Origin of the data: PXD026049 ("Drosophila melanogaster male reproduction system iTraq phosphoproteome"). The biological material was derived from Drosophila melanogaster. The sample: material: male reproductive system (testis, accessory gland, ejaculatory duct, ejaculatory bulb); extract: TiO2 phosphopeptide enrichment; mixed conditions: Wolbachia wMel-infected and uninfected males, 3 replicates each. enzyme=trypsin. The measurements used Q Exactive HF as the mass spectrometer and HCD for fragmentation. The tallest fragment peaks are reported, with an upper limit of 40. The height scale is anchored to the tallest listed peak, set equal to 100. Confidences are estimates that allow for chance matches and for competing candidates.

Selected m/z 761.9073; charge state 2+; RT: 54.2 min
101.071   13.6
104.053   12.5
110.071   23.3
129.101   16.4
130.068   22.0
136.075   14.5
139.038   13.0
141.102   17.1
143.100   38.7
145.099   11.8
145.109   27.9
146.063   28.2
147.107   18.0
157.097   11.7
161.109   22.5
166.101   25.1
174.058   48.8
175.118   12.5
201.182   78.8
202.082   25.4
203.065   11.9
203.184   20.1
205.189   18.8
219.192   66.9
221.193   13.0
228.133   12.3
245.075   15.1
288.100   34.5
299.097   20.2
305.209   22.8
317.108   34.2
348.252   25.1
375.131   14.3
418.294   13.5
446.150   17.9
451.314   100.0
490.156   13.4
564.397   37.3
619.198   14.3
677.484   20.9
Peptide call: (ac)-MNSDEVQLIK(itraq8)
Confidence: 0.99
Molecular formula: C58[13C]7H111N16[15N]O22S | Theoretical neutral mass: 1521.8015 Da | Error: -1.0 ppm | Explained intensity: 43% | Neutral mass: 1521.800 Da | Order taken from the database: V6-Q7
Explained peaks: 101.071 [immonium Q] | 104.053 [immonium M] | 146.063 [a1] | 174.058 [b1] | 288.100 [b2] | 299.097 [internal NSD-H2O] | 305.209 [tag ion] | 317.108 [internal NSD] | 375.131 [b3] | 446.150 [internal NSDE] | 451.314 [y1] | 490.156 [b4] | 564.397 [y2] | 619.198 [b5] | 677.484 [y3]